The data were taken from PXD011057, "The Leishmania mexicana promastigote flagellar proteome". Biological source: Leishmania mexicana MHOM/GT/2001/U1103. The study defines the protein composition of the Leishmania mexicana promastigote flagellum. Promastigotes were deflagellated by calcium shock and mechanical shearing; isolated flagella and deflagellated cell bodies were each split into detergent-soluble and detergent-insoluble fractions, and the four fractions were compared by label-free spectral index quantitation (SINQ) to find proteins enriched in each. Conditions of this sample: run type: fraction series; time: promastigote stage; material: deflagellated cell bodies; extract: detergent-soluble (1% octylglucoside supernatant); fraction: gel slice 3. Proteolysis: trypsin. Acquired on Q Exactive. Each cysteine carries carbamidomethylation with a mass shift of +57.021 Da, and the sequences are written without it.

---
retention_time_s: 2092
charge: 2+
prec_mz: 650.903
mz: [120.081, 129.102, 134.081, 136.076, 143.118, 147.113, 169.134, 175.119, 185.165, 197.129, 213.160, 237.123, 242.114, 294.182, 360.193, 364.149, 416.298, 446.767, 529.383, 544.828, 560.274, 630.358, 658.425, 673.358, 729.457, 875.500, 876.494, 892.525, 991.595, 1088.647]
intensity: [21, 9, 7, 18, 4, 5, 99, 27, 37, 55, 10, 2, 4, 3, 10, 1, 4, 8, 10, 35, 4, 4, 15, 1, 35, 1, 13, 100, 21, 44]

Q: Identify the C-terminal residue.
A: R = arginine.

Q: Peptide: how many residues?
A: Number of residues: 11.

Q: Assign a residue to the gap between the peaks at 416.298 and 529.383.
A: That is a gap of 113.085, so it matches leucine or isoleucine (L/I) (residue mass 113.084).

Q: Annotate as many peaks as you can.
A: 136.076 is immonium Y, 169.134 is int. VP-CO, 175.119 is y1, 185.165 is a2, 197.129 is int. VP, 213.160 is b2, 360.193 is int. PVY, 364.149 is int. YAE, 416.298 is y3, 446.767 is y7^2, 529.383 is y4, 544.828 is y9^2, 560.274 is int. PVYAE, 658.425 is y5, 673.358 is int. PVYAEI, 729.457 is y6, 875.500 is y7-NH3, 892.525 is y7, 991.595 is y8, 1088.647 is y9

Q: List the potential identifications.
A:
  LVPVYAEILKR, probability 99%

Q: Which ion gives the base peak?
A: What appears at m/z 892.525 is y7, namely the last 7 residues (YAEILKR), charge 1+.